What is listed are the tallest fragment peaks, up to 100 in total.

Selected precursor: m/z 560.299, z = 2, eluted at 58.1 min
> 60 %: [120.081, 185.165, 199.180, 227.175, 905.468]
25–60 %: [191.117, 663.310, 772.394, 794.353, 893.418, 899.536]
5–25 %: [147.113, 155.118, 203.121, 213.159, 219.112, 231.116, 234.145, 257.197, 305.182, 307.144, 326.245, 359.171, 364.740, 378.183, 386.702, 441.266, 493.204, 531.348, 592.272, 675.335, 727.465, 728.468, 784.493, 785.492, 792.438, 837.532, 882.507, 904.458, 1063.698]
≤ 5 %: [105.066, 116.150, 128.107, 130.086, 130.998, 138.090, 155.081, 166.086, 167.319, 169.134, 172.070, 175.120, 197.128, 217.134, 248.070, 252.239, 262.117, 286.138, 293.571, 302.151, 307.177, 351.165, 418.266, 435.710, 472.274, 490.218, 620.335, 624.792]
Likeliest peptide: LLVMAVDAC[+57.0215]K
Chance of being right: 0.99
Mods: carbamidomethylation on C9
Monoisotopic mass: 1118.5828 Da
Intensity explained: 36%
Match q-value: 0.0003
Protein: Dynein, axonemal, heavy chain 3, isoform D (Dnah3, Q9VZ77)
Protein positions: 2540-2549
Precursor neutral mass: 1118.583 Da
Order not fixed by the main ion series: none
Annotation:
  130.09 y1-NH3
  147.11 y1
  199.18 a2
  227.18 b2
  286.14 internal AVD
  302.15 internal VMA
  307.14 y2
  326.25 b3
  378.18 y3
  493.20 y4
  592.27 y5
  663.31 y6
  794.35 y7
  893.42 y8
Further peaks fit a co-eluting peptide: AFNGPVLIASK (2+), giving b2 219.11, y2 234.15, y3 305.18, y4 418.27, y5 531.35, y8 784.49

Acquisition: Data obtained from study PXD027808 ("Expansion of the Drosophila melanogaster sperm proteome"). Species sampled: Drosophila melanogaster. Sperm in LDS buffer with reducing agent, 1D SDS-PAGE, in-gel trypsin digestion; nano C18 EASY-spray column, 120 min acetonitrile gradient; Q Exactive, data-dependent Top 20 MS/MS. Recorded for this sample: strain: w1118; material: sperm from seminal vesicles; time: 7 days old; medium: cornmeal medium. Proteolytic enzyme: trypsin. Instrument of acquisition: Q Exactive.